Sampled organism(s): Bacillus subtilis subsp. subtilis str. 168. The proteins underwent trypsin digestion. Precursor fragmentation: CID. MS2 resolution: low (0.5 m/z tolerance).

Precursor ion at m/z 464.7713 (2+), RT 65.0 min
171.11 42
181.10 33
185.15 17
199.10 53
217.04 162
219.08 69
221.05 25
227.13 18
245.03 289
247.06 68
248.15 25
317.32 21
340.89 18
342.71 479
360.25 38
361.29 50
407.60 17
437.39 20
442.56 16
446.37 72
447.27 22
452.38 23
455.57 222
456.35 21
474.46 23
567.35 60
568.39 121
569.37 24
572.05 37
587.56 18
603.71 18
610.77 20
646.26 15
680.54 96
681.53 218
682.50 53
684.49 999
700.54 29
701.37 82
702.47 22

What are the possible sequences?
1. DEPIILTK: high

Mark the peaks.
{"y3": 361.29, "y4": 474.46, "y6": 684.49, "y6^2+": 342.71, "b2": 245.03, "b5": 568.39, "b6": 681.53, "a2": 217.04, "b6 isotope": 682.50}

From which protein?
Methionine aminopeptidase 2 (mapB, O34484), residues 241 to 248.

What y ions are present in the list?
y3, y4 and y6.

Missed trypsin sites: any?
No site was missed.

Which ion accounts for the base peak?
m/z 684.49 represents y6, namely the last 6 residues (PIILTK), charge 1+.